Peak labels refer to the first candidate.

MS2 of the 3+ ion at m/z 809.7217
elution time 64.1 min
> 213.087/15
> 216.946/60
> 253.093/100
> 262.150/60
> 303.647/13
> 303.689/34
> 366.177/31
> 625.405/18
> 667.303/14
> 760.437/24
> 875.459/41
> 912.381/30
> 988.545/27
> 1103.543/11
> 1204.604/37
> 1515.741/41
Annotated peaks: b2 (253.093), y2 (262.150), y8 (875.459), y14 (1515.741), y11 (1204.604), b3 (366.177), b8 (912.381), y9 (988.545), y7 (760.437), internal PD (213.087), b6 (667.303)
Match: DHITAEMNPDVTDIDGVKVDSR
Reliability: 90%
Runners-up: none found
Modifications: none
Backbone bonds with an ion: 9 of 21
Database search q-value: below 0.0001
Measured neutral mass: 2426.143 Da

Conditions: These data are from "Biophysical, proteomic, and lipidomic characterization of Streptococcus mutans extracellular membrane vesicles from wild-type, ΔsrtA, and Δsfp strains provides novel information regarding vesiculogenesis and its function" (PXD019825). The sample under study is from Streptococcus mutans serotype C. Sample details: material: cytoplasmic membrane; medium: Terleckyj defined medium; genotype: wild type. Cleaved with trypsin. Instrument = Q Exactive HF.